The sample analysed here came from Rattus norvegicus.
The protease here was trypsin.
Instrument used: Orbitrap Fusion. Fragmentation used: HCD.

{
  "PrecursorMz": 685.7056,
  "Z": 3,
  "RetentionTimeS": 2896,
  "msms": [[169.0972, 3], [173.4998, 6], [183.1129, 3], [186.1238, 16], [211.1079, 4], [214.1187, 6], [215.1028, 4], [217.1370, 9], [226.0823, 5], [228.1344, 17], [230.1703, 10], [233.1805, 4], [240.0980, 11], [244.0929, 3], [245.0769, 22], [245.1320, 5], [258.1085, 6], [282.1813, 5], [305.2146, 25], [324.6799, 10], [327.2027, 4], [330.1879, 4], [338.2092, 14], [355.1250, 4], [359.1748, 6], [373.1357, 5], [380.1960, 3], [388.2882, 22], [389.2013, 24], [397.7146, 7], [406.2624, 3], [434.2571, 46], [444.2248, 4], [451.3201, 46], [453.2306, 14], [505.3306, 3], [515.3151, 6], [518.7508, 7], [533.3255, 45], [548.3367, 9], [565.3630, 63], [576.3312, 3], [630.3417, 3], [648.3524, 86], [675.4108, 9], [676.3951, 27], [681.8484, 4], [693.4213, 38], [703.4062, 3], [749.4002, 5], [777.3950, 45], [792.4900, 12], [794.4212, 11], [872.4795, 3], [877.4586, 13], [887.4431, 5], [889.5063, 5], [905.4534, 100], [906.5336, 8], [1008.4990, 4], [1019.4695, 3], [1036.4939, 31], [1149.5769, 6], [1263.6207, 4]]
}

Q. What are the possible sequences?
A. (+304.21)-EVDEQMLNVQNK(+304.21), confident, 99%

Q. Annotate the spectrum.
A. b5 = 905.4534, b3 = 648.3524, y2 = 565.3630, y1 = 451.3201, b1 = 434.2571, b2 = 533.3255, b4 = 777.3950, y3 = 693.4213, b6 = 1036.4939, y3-NH3 = 676.3951, whole tag = 305.2146, internal-DE = 245.0769, internal-LN = 228.1344, internal-NV-CO = 186.1238, a5 = 877.4586, y4 = 792.4900, internal-EQ-H2O = 240.0980, y3-H2O = 675.4108, y2-NH3 = 548.3367, internal-ML-CO = 217.1370, y5 = 906.5336, internal-MLN = 359.1748, internal-NV = 214.1187, b2-H2O = 515.3151, internal-EQ = 258.1085, b7 = 1149.5769, a4 = 749.4002, internal-DEQ = 373.1357, internal-ML = 245.1320, b5-H2O = 887.4431, y5-NH3 = 889.5063, internal-DEQ-H2O = 355.1250, internal-LNV = 327.2027, a6 = 1008.4990, internal-VD = 215.1028, b8 = 1263.6207, a1 = 406.2624, b6-NH3 = 1019.4695, a2 = 505.3306, b3-H2O = 630.3417